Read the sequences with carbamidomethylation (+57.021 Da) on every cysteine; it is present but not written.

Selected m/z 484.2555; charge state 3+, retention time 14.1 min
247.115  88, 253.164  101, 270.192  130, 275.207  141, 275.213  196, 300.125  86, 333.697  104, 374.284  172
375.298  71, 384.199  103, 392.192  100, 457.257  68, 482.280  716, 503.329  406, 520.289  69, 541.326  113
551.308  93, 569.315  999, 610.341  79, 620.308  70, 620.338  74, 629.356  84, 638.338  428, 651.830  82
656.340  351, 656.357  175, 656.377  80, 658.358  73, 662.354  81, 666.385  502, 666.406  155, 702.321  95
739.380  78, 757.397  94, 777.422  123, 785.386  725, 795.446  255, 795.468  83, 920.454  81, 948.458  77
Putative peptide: IRPDSSEYEVKK
Confidence: secure
Modified residues: none; Elemental formula: C63H103N17O22; Calculated mass: 1449.7464 Da; Bonds covered: 8 of 11; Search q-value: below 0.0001; Measured neutral mass: 1449.745 Da
Matched peaks: b5 (569.315) | b7 (785.386) | b4 (482.280) | y5 (666.385) | b6-H2O (638.338) | y4 (503.329) | b6 (656.340) | y6 (795.446) | y3 (374.284) | y2 (275.207) | b2 (270.192) | y6-H2O (777.422) | y5^2 (333.697) | b2-NH3 (253.164) | b5-H2O (551.308) | a8 (920.454) | b8 (948.458)

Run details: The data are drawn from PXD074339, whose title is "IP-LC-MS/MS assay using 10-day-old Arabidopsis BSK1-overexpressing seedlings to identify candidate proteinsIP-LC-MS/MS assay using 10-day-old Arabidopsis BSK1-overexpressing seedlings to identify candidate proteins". The material is from Arabidopsis thaliana. Digest: trypsin. Run on timsTOF Pro, fragmented with CID.